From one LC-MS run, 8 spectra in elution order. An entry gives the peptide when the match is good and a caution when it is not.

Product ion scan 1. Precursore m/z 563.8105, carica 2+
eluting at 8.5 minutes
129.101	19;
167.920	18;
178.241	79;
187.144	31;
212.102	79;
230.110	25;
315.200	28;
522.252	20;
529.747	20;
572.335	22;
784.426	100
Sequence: ASALPDEKPAK (confidence 0.90)
What each peak is:
129.101  y1-H2O+
212.102  b3-H2O+
230.110  b3+
315.200  y3+
572.335  y5+
784.426  y7+

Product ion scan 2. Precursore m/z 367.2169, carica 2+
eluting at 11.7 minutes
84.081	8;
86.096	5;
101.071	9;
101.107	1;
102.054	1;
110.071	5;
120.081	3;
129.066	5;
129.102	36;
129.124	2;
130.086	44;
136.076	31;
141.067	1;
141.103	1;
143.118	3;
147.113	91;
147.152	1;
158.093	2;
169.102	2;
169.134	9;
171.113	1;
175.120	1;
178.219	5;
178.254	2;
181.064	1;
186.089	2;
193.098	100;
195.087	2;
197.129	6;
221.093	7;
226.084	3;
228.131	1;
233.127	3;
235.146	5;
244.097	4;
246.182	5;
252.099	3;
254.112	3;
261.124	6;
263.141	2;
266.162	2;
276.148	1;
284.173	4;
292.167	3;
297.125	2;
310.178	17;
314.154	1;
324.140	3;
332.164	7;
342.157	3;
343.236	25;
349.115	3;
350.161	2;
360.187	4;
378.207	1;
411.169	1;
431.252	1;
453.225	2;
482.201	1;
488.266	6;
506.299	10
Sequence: GAVYPVK (confidence 0.65)
What each peak is:
84.081  imm K-NH3
101.071  a2+
101.107  imm K
129.066  b2+
129.102  y1-H2O+
130.086  y1-NH3+
136.076  imm Y
143.118  AV-CO internal
147.113  y1+
169.134  PV-CO internal
171.113  AV internal
197.129  PV internal
233.127  YP-CO internal
235.146  VY-CO internal
246.182  y2+
261.124  YP internal
263.141  VY internal
343.236  y3+
506.299  y4+

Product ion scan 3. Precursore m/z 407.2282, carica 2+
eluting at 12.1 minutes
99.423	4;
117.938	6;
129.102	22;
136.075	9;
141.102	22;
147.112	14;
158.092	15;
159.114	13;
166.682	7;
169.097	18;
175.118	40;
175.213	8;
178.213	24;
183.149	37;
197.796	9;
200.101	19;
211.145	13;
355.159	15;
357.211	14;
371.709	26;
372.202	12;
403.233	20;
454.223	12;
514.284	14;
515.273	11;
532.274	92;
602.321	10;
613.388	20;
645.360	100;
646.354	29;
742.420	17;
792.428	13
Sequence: APIEVER (confidence 0.90)
What each peak is:
141.102  a2+
158.092  y1-NH3+
169.097  b2+
175.118  y1+
183.149  PI-CO internal
211.145  PI internal
371.709  y6++
403.233  y3+
532.274  y4+
645.360  y5+
742.420  y6+

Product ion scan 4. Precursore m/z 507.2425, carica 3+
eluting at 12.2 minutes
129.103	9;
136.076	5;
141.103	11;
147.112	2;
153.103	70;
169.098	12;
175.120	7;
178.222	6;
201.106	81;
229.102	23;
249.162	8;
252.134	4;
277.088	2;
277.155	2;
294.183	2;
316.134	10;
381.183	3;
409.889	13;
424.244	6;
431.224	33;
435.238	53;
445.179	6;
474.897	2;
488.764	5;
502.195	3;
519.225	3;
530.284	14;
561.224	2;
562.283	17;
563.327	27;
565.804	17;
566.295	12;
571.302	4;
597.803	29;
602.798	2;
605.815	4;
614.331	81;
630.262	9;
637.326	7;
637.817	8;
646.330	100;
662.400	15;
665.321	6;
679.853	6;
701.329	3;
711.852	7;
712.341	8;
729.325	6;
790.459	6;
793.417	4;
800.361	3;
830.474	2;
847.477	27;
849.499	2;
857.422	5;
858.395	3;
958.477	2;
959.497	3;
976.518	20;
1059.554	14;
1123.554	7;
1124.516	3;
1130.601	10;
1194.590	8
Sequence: no peptide assigned

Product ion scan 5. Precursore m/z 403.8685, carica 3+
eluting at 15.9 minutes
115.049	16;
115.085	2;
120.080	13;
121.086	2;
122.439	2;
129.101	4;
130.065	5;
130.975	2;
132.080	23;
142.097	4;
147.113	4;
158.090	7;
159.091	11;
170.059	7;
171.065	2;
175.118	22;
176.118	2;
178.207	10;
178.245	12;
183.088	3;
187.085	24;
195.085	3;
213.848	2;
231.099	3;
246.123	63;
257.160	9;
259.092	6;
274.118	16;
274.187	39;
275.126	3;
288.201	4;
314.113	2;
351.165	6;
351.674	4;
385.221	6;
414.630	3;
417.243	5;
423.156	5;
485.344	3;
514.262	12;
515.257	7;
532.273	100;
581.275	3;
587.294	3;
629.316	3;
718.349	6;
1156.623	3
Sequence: GHSLADPDELR (confidence 0.65)
What each peak is:
158.090  y1-NH3+
175.118  y1+
195.085  b2+
288.201  y2+
417.243  y3+
514.262  y4-H2O+
532.273  y4+
581.275  b6+
629.316  y5+

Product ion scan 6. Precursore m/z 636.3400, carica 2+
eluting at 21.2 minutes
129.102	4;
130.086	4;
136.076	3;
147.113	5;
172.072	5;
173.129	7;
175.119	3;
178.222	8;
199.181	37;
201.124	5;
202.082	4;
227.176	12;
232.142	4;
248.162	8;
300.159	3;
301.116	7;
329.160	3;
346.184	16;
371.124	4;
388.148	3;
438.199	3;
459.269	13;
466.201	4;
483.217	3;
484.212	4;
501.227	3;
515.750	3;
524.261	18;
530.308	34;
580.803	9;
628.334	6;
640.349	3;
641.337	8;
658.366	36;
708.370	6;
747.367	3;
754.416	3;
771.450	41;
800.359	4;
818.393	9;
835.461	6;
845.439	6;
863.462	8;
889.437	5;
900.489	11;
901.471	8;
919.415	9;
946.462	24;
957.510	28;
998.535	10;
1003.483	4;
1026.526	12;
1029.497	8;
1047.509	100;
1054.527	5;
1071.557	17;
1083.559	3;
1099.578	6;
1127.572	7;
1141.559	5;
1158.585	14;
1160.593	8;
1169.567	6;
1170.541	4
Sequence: no peptide assigned

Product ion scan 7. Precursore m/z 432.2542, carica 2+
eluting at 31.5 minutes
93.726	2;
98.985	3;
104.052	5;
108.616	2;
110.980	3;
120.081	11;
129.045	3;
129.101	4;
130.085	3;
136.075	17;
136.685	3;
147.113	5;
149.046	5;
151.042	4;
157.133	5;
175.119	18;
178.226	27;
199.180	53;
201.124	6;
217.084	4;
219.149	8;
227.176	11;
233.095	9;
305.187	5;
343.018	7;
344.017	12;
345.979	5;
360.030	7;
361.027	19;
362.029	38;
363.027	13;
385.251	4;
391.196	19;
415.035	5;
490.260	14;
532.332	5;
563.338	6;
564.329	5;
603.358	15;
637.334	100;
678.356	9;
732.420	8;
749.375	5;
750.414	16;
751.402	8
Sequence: LIFVSER (confidence 0.85)
What each peak is:
120.081  imm F
175.119  y1+
199.180  a2+
217.084  SE internal
227.176  b2+
391.196  y3+
490.260  y4+
637.334  y5+
750.414  y6+

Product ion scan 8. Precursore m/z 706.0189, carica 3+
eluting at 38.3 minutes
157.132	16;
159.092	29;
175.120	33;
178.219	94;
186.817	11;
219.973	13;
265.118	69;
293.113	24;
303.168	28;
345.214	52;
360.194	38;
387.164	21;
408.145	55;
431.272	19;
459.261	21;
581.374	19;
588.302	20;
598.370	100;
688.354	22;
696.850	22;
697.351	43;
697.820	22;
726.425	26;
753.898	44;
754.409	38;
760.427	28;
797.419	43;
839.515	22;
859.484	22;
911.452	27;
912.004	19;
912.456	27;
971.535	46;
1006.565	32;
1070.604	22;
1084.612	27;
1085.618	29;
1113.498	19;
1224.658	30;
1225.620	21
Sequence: unidentified

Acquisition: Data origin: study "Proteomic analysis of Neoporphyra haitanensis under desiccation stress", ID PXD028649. The biological material was derived from Pyropia haitanensis. Sample details: material: thalli; treatment: hydrated (control). enzyme=trypsin. Peptides were fragmented with HCD and the spectra were recorded on Orbitrap Fusion Lumos.